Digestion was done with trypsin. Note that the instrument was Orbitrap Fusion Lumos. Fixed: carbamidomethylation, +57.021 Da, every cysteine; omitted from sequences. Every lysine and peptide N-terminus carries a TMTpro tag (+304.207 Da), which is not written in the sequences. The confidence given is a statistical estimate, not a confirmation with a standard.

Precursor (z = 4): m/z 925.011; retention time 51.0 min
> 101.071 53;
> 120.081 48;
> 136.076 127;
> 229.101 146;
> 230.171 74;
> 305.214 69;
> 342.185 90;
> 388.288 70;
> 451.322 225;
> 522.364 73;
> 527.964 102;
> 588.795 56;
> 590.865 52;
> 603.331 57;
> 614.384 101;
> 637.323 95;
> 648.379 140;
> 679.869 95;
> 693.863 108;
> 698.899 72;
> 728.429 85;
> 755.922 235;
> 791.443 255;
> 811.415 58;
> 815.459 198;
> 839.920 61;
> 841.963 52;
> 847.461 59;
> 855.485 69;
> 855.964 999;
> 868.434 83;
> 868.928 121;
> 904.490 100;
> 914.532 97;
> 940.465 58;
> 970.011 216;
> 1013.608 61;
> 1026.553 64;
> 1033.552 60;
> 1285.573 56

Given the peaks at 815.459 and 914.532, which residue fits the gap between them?
Gap: 99.073 | Match: valine (V) | Residue mass: 99.068

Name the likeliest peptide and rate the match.
KDVTGADTNAEPMILEQYVVVSNYK
ID confidence: 99%

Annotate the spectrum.
101.071 imm(Q), 136.076 imm(Y), 229.101 PM internal, 305.214 cleaved tag, 342.185 PMI internal, 451.322 y1, 590.865 b6++, 614.384 y2, 648.379 b7++, 698.899 b8++, 728.429 y3, 755.922 b9++, 791.443 b10++, 815.459 y4, 855.964 b11++, 904.490 b12++, 914.532 y5, 970.011 b13++, 1013.608 y6, 1026.553 b14++